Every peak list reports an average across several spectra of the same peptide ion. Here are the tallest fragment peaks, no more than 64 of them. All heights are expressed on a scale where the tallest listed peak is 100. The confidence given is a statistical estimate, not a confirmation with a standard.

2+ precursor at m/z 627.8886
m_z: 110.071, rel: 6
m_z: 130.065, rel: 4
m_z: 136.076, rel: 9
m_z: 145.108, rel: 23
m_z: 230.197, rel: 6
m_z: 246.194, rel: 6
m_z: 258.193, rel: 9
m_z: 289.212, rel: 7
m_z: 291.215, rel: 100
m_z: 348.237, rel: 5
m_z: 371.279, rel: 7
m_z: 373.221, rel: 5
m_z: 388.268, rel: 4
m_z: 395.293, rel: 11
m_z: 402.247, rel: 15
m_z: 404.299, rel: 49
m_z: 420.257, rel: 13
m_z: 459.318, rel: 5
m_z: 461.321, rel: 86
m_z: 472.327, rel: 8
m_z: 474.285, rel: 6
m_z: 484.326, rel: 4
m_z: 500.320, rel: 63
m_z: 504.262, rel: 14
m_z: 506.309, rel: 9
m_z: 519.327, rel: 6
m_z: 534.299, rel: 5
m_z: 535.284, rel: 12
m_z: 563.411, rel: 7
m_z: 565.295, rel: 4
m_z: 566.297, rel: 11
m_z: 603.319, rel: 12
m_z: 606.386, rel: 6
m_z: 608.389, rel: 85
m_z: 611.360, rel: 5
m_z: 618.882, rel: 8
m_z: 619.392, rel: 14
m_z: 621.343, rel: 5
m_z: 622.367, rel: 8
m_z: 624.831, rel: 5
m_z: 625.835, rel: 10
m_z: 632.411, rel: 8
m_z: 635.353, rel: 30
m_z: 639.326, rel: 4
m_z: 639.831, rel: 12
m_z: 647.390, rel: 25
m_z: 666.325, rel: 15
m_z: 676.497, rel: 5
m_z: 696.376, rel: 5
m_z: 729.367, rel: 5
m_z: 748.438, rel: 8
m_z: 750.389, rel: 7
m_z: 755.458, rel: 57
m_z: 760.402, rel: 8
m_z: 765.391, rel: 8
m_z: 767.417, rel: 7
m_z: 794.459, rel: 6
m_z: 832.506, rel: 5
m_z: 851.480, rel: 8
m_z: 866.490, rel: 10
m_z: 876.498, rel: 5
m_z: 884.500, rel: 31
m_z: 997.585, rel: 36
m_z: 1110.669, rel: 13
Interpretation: (itraq4)-ILEFFGLK(itraq4)
Confidence: 0.99
Modified residues: an iTRAQ 4-plex tag on the N-terminus and an iTRAQ 4-plex tag on K8
Chemical formula: C57[13C]6H99N11[15N]2O13
Cleavages seen: 7 of 7
Order not shown by the fragments: none
Marked peaks: 145.108 [intact tag], 230.197 [a1], 258.193 [b1], 291.215 [y1], 371.279 [b2], 404.299 [y2], 461.321 [y3], 472.327 [a3], 500.320 [b3], 608.389 [y4], 618.882 [p-H2O++], 619.392 [a4], 647.390 [b4], 755.458 [y5], 794.459 [b5], 851.480 [b6], 866.490 [y6-H2O], 884.500 [y6], 997.585 [y7]

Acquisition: Species of origin: Plasmodium falciparum. Fragmentation | HCD.